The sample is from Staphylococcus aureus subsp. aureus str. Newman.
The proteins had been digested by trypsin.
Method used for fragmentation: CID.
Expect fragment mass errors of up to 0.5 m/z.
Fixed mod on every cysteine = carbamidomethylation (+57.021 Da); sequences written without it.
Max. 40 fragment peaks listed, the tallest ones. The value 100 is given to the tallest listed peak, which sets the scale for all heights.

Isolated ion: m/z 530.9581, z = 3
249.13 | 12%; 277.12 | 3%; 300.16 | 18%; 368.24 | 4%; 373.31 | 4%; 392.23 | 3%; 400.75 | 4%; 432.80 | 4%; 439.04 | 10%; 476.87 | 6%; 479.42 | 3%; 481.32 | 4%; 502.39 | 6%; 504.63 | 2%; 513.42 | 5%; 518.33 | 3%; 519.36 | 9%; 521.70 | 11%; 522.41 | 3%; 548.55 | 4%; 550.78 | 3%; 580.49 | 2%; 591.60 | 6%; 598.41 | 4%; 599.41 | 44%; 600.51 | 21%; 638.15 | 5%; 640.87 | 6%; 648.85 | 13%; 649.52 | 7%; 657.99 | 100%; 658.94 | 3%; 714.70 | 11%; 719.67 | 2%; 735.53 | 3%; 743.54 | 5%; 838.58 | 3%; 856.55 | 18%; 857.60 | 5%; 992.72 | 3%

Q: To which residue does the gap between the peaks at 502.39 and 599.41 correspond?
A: The residue mass of proline (P) is 97.05, which matches the gap of 97.02.

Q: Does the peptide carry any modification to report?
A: Yes, it is modified: a heavy SILAC label on K8 and a heavy SILAC label on R13.

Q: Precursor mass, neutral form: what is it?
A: 1589.852 Da, which is the difference m/z − 1.00728 multiplied by 3.

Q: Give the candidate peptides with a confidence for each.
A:
* YIDHTLLK[Label:13C(6)15N(2)]PESTR[Label:13C(6)15N(4)], probability 99%

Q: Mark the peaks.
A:
249.13 a2
277.12 b2
300.16 y5++
368.24 y6++
373.31 y3
392.23 b3
439.04 y11+++
481.32 y8++
502.39 y4
599.41 y5
648.85 y11-H2O++
657.99 y11++
714.70 y12++
735.53 y6
743.54 b6
838.58 b7-H2O
856.55 b7
857.60 b7 13C
992.72 b8

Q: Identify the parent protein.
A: Deoxyribose-phosphate aldolase 1 (deoC1, P61108), residues 6 to 18.